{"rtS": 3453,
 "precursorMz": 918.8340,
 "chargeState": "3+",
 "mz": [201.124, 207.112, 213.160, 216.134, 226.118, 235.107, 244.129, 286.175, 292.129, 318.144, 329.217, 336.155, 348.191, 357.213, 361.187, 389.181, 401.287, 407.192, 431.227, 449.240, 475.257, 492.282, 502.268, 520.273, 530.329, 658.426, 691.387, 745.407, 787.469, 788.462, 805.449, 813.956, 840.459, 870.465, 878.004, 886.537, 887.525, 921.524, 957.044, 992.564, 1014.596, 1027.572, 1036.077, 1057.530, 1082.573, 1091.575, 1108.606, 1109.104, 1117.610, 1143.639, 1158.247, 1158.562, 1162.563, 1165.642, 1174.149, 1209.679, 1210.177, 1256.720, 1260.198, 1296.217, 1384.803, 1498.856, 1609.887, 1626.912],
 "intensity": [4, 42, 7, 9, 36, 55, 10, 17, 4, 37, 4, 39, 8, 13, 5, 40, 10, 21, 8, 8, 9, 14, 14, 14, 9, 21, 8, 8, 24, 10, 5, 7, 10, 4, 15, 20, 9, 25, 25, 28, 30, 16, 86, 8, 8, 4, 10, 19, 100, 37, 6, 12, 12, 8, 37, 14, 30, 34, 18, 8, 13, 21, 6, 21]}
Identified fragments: y(3) at 401.29; y(4) at 530.33; y(5) at 658.43; y(6) at 787.47; y(7) at 886.54; y(8) at 1014.60; y(9) at 1143.64; y(10) at 1256.72; y(11) at 1384.80; y(12) at 1498.86; y(13) at 1626.91; y(13)(2+) at 813.96; y(14)(2+) at 878.00; y(15)(2+) at 921.52; y(16)(2+) at 957.04; y(17)(2+) at 992.56; y(18)(2+) at 1036.08; y(19)(2+) at 1117.61; y(20)(2+) at 1174.15; y(21)(2+) at 1209.68; y(22)(2+) at 1260.20; b(2) at 235.11; b(3) at 336.16; b(4) at 407.19; b(5) at 520.27; y(13)-17 at 1609.89; y(13)-17(2+) at 805.45; y(18)-17(2+) at 1027.57; y(19)-18(2+) at 1108.61; y(19)-17(2+) at 1109.10; y(20)-17(2+) at 1165.64; b(3)-18 at 318.14; b(4)-18 at 389.18; b(5)-18 at 502.27; a(2) at 207.11; a(5) at 492.28; internal SK at 216.13; internal ATA-18 at 226.12; internal ATA at 244.13; internal TAL at 286.18; internal ALY at 348.19; internal VEK at 357.21; internal TALY at 449.24; y(21)(2+) M+1 at 1210.18
Possible peptides:
1. YATALYSAASKQNKLEQVEKELLR isolated at M+1: 90%
PTMs: none | Monoisotopic mass: 2752.4759 Da | Bond coverage: 20 of 23 | Protein: ATP synthase peripheral stalk subunit OSCP, mitochondrial (ATP5PO, P48047) | Residues: 41-64 | Organism: Homo sapiens | Order not shown by the fragments: Y1-A2, L22-R24

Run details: organism=Homo sapiens. Experimental condition: clinical group: rheumatoid arthritis; material: CD14+ monocytes; method: LC-MS/MS Q Exactive. The peptides result from digestion with trypsin. Fragmentation was done with HCD.